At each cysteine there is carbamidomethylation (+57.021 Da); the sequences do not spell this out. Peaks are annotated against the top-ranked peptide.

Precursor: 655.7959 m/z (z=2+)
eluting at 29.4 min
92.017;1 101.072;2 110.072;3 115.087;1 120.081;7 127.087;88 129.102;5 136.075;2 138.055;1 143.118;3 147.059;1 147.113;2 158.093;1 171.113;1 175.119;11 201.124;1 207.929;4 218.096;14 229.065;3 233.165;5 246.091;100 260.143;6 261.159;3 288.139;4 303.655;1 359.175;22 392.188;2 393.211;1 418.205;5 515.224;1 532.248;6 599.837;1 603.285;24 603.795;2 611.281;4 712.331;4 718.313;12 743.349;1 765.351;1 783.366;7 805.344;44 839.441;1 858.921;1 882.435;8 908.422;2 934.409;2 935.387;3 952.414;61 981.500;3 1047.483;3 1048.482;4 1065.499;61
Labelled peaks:
246.091	b2
952.414	y9
1065.499	y10
805.344	y8
603.285	y6
359.175	b3
218.096	a2
718.313	y7
175.119	y1
120.081	F immonium
532.248	y5
418.205	y4
233.165	int LF-CO
935.387	y9-NH3
1047.483	y10-H2O
261.159	int LF
934.409	y9-H2O
515.224	y5-NH3
158.093	y1-NH3
Best hit: [Carbamyl]-AMLFSDANGGER (about even)
Neutral mass: 1309.577 Da

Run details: The origin of the sample is Burkholderia sp. H5.7(2011). The sample: strain: SRS-46; genome: SAMN08567954; material: cells; treatment: untreated (no uranium); dose: 0 µM uranium; time: 1 day; medium: 4 M medium with 0.04% yeast extract. The protein sample was treated with trypsin for digestion. Measurements were performed with Q Exactive as the instrument.